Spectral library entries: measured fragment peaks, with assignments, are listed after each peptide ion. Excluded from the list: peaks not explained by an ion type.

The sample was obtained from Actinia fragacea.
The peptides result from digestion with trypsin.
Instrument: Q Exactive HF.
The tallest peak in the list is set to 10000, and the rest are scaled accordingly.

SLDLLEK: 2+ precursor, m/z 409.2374
102.055 ... 196 <E immonium>
129.102 ... 989 <y_1-18>
130.086 ... 510 <y_1-17>
147.112 ... 1099 <y_1>
173.128 ... 10000 <a_2>
199.180 ... 151 <internal LL-28>
201.123 ... 1781 <b_2>
215.139 ... 321 <internal LE-28>
225.123 ... 101 <internal LE-18>
227.175 ... 119 <internal LL>
229.118 ... 1694 <internal LD>
243.133 ... 674 <internal LE>
258.144 ... 1241 <y_2-18>
276.155 ... 1373 <y_2>
316.149 ... 414 <b_3>
342.201 ... 1088 <internal LDL>
389.238 ... 1097 <y_3>
471.243 ... 229 <internal DLLE>
502.322 ... 1003 <y_4>
599.338 ... 154 <y_5-18>
600.324 ... 127 <y_5-17>
617.348 ... 4338 <y_5>
730.432 ... 432 <y_6>
Confidence in the match: 0.99

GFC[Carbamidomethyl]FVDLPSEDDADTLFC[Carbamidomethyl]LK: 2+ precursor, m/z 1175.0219
120.081 ... 1210 <F immonium>
133.043 ... 2167 <C(cam) immonium>
147.112 ... 459 <y_1>
177.102 ... 272 <a_2>
183.149 ... 263 <internal LP-28>
205.097 ... 504 <b_2>
211.144 ... 251 <internal LP>
260.197 ... 282 <y_2>
280.110 ... 874 <internal FC[Carbamidomethyl]-28>
308.105 ... 1714 <internal FC[Carbamidomethyl]>
337.132 ... 240 <a_3>
362.171 ... 451 <internal FVD>
365.126 ... 3582 <b_3>
407.173 ... 726 <internal C[Carbamidomethyl]FV>
420.226 ... 1158 <y_3>
421.186 ... 1479 <internal LFC[Carbamidomethyl]>
429.161 ... 214 <internal PSED>
484.198 ... 377 <a_4>
512.194 ... 874 <b_4>
522.200 ... 1345 <internal C[Carbamidomethyl]FVD>
544.187 ... 418 <internal PSEDD>
567.293 ... 1509 <y_4>
583.268 ... 765 <a_5>
611.262 ... 563 <b_5>
615.224 ... 262 <internal PSEDDA>
680.380 ... 765 <y_5>
708.271 ... 376 <b_6-18>
726.284 ... 552 <b_6>
755.836 ... 303 <y_13^2>
781.424 ... 1730 <y_6>
811.376 ... 388 <a_7>
821.367 ... 412 <b_7-18>
839.372 ... 781 <b_7>
896.448 ... 487 <y_7>
967.490 ... 837 <y_8>
1082.514 ... 777 <y_9>
1197.545 ... 549 <y_10>
1326.590 ... 349 <y_11>
1413.617 ... 630 <y_12>
1492.666 ... 692 <y_13-18>
1510.668 ... 10000 <y_13>
1623.752 ... 1023 <y_14>
1738.778 ... 1689 <y_15>
1837.843 ... 347 <y_16>
Confidence in the match: 0.99

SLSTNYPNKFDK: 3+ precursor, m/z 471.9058
120.081 ... 554 <F immonium>
129.102 ... 1506 <y_1-18>
130.086 ... 640 <y_1-17>
136.075 ... 1873 <Y immonium>
147.112 ... 1311 <y_1>
173.128 ... 10000 <a_2>
183.113 ... 204 <b_2-18>
201.123 ... 3083 <b_2>
244.129 ... 180 <y_2-18>
262.139 ... 387 <y_2>
285.119 ... 550 <internal STN-18>
303.129 ... 906 <internal STN>
340.197 ... 694 <internal PNK>
409.207 ... 544 <y_3>
456.235 ... 262 <y_7^2>
466.192 ... 229 <internal STNY>
487.265 ... 440 <internal PNKF>
504.741 ... 161 <y_8-17^2>
513.254 ... 448 <y_8^2>
537.304 ... 340 <y_4>
563.779 ... 329 <y_9^2>
598.786 ... 155 <y_10-17^2>
602.290 ... 728 <internal PNKFD>
607.294 ... 890 <y_10^2>
651.345 ... 341 <y_5>
730.386 ... 359 <y_6-18>
731.374 ... 275 <y_6-17>
748.396 ... 3809 <y_6>
911.458 ... 974 <y_7>
1008.473 ... 237 <y_8-17>
1025.504 ... 646 <y_8>
Confidence in the match: 0.99

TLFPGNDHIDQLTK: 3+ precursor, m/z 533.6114
101.071 ... 1042 <Q immonium>
110.071 ... 424 <H immonium>
120.081 ... 2783 <F immonium>
129.102 ... 1372 <y_1-18>
130.086 ... 654 <y_1-17>
147.112 ... 1351 <y_1>
155.081 ... 248 <internal PG>
187.144 ... 10000 <a_2>
197.128 ... 310 <b_2-18>
215.138 ... 2886 <b_2>
230.149 ... 219 <y_2-18>
242.149 ... 870 <internal QL>
248.160 ... 991 <y_2>
269.124 ... 207 <internal PGN>
361.244 ... 208 <y_3>
362.206 ... 156 <b_3>
384.150 ... 487 <internal PGND>
413.210 ... 482 <y_11^3>
471.291 ... 146 <y_4-18>
489.303 ... 303 <y_4>
521.208 ... 257 <internal PGNDH>
542.274 ... 191 <y_9^2>
570.784 ... 768 <y_10^2>
604.330 ... 479 <y_5>
610.303 ... 288 <y_11-18^2>
610.801 ... 440 <y_11-17^2>
619.310 ... 3115 <y_11^2>
634.292 ... 241 <internal PGNDHI>
683.838 ... 334 <y_12-18^2>
692.844 ... 1017 <y_12^2>
717.414 ... 305 <y_6>
854.471 ... 433 <y_7>
969.493 ... 189 <y_8>
1140.559 ... 441 <y_10>
Confidence in the match: 0.99